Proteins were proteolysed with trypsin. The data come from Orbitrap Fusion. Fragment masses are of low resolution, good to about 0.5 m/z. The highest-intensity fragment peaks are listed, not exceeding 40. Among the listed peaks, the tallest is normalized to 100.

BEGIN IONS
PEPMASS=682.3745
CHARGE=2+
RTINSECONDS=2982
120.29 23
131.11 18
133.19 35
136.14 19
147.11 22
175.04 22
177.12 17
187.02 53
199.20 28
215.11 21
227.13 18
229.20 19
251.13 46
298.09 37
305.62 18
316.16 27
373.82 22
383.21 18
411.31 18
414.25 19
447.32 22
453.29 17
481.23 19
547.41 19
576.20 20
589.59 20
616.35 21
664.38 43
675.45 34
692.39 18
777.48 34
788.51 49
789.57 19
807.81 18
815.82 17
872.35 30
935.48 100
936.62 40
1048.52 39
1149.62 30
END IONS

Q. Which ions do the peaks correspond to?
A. 935.48 = y7, 187.02 = a2, 788.51 = y6, 936.62 = y7 13C, 1048.52 = y8, 298.09 = b3-H2O, 675.45 = y5, 1149.62 = y9, 316.16 = b3, 120.29 = F immonium, 175.04 = y1, 215.11 = b2, 576.20 = b5, 547.41 = y4, 789.57 = y6 13C, 411.31 = b4-H2O

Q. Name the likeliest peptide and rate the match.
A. DVTLFIQQLMR, secure

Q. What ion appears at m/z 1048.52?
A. The peak at m/z 1048.52 belongs to y8, i.e. the last 8 residues (LFIQQLMR), charge 1+.

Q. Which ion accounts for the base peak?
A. At m/z 935.48 the ion is y7, which denotes the last 7 residues (FIQQLMR), charge 1+.